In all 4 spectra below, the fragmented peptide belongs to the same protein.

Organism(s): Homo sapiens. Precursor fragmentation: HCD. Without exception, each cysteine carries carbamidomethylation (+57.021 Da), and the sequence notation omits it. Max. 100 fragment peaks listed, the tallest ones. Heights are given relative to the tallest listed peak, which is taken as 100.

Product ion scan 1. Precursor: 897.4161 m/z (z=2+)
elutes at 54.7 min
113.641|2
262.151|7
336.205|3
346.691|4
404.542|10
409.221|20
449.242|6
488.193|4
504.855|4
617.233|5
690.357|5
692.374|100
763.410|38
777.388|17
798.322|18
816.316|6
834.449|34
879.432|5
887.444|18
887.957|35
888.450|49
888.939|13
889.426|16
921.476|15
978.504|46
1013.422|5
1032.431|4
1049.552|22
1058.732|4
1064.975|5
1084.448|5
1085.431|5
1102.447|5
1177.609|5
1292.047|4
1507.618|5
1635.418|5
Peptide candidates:
1. (ac)-RECEQAGSAAPSVFSR [secure]
Annotated peaks: 262.151: y2, 409.221: y3, 692.374: y6, 763.410: y7, 834.449: y8, 921.476: y9, 978.504: y10, 1049.552: y11, 1177.609: y12, 488.193: b3, 617.233: b4, 816.316: b6, 1102.447: b10, 798.322: b6-H2O, 1013.422: b9-H2O, 1084.448: b10-H2O, 1085.431: b10-NH3

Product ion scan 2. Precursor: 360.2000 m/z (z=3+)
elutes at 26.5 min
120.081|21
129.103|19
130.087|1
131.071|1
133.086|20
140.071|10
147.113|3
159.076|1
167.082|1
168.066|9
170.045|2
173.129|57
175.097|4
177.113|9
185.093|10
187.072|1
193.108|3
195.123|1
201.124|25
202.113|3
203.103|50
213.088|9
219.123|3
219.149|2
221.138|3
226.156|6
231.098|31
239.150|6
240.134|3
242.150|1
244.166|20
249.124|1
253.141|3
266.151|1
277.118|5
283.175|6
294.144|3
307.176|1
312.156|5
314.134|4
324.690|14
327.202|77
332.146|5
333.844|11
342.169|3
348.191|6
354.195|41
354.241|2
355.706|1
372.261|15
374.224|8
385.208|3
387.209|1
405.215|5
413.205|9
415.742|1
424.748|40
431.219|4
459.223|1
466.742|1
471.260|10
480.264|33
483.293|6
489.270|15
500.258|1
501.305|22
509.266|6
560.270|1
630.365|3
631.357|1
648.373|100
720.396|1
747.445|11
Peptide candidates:
1. TETVFEKPK [secure]
Annotated peaks: 147.113: y1, 244.166: y2, 372.261: y3, 501.305: y4, 648.373: y5, 324.690: y5²⁺, 747.445: y6, 374.224: y6²⁺, 424.748: y7²⁺, 489.270: y8²⁺, 231.098: b2, 332.146: b3, 431.219: b4, 466.742: b8²⁺, 129.103: y1-H2O, 130.087: y1-NH3, 226.156: y2-H2O, 483.293: y4-H2O, 242.150: y4-H2O²⁺, 630.365: y5-H2O, 415.742: y7-H2O²⁺, 480.264: y8-H2O²⁺, 213.088: b2-H2O, 314.134: b3-H2O, 413.205: b4-H2O, 560.270: b5-H2O, 203.103: a2, 354.195: precursor-H2O³⁺, 173.129: int TV-CO, 201.124: int TV, 249.124: int FE-CO, 277.118: int FE, 348.191: int TVF, 405.215: int FEK, 120.081: immonium F

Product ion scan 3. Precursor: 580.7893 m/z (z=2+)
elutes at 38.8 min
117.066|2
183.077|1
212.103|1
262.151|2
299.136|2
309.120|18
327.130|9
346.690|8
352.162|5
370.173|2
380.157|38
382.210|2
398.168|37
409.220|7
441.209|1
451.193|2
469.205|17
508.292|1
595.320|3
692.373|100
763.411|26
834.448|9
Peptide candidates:
1. (pyro)-QAGSAAPSVFSR [secure]
Annotated peaks: 262.151: y2, 409.220: y3, 508.292: y4, 595.320: y5, 692.373: y6, 346.690: y6²⁺, 763.411: y7, 382.210: y7²⁺, 834.448: y8, 183.077: b2, 327.130: b4, 398.168: b5, 469.205: b6, 309.120: b4-H2O, 380.157: b5-H2O, 451.193: b6-H2O, 212.103: a3, 299.136: a4, 370.173: a5, 441.209: a6

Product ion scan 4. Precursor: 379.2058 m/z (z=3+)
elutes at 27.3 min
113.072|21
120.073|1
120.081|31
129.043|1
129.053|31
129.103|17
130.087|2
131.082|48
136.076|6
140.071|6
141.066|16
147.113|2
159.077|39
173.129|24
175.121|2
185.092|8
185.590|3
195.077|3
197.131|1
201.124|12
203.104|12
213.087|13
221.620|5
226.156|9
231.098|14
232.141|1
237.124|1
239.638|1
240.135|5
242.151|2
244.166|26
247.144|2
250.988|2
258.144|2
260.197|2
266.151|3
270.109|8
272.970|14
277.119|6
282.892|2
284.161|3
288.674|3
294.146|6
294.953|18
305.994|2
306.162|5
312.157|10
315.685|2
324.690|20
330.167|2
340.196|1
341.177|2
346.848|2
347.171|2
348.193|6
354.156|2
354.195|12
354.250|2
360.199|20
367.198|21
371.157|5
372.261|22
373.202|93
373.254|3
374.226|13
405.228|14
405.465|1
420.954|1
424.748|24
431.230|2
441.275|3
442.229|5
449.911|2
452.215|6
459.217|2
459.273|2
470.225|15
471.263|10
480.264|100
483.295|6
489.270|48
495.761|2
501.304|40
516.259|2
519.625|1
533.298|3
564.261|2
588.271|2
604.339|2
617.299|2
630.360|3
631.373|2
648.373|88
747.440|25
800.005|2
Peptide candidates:
1. GTETVFEKPK [secure]
Annotated peaks: 147.113: y1, 244.166: y2, 372.261: y3, 501.304: y4, 648.373: y5, 324.690: y5²⁺, 747.440: y6, 374.226: y6²⁺, 424.748: y7²⁺, 489.270: y8²⁺, 360.199: y9³⁺, 159.077: b2, 129.103: y1-H2O, 130.087: y1-NH3, 226.156: y2-H2O, 354.250: y3-H2O, 483.295: y4-H2O, 242.151: y4-H2O²⁺, 630.360: y5-H2O, 315.685: y5-H2O²⁺, 480.264: y8-H2O²⁺, 141.066: b2-H2O, 270.109: b3-H2O, 371.157: b4-H2O, 470.225: b5-H2O, 617.299: b6-H2O, 131.082: a2, 373.202: precursor-H2O³⁺, 173.129: int TV-CO, 201.124: int TV, 203.104: int TE-CO, 213.087: int TE-H2O, 231.098: int TE, 240.135: int EK-H2O, 247.144: int VF, 258.144: int EK, 277.119: int FE, 312.157: int ETV-H2O, 330.167: int ETV, 348.193: int TVF, 120.081: immonium F

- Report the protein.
  Musculoskeletal embryonic nuclear protein 1 (MUSTN1, Q8IVN3).

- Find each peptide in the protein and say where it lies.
  RECEQAGSAAPSVFSR (45-60), QAGSAAPSVFSR (49-60), GTETVFEKPK (64-73), TETVFEKPK (65-73).

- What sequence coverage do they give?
  Together they cover 26 out of 82 residues (32%).